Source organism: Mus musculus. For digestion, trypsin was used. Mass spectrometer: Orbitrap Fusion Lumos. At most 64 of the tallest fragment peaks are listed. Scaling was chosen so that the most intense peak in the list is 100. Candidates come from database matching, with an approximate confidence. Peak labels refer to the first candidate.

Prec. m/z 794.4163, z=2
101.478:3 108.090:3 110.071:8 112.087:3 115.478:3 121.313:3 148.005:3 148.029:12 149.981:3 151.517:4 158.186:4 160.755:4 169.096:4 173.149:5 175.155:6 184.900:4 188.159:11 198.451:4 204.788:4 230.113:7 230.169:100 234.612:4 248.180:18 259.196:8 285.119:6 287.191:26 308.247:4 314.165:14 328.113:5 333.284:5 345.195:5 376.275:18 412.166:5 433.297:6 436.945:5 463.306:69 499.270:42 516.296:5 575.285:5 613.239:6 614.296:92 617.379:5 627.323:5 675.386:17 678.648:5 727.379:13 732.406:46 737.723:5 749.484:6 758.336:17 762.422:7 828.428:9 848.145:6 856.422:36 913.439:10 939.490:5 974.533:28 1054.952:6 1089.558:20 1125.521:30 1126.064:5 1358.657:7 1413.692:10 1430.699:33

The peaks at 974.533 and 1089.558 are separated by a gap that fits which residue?
The interval measures 115.025 and matches aspartate (D), residue mass 115.027.

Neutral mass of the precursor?
The calculation (m/z − 1.00728) × 2 returns 1586.818 Da.

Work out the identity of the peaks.
376.275 -> y1+, 463.306 -> y2+, 675.386 -> y4+, 732.406 -> y5+, 974.533 -> y7+, 1089.558 -> y8+, 287.191 -> b1+, 499.270 -> b3+, 614.296 -> b4+, 727.379 -> b5+, 856.422 -> b6+, 913.439 -> b7+, 1125.521 -> b9+, 259.196 -> a1+, 828.428 -> a6+, 328.113 -> internal PDD, 230.169 -> intact tag

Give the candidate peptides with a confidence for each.
(tmt)-GPDDLEGPDSK(tmt), probability 99%

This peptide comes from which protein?
Protein PRRC2A (Prrc2a, Q7TSC1), residues 214 to 224.

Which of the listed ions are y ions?
y1, y2, y4, y5, y7 and y8.

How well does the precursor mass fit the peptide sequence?
The m/z calculates to 794.4170, so the error is -0.8 ppm.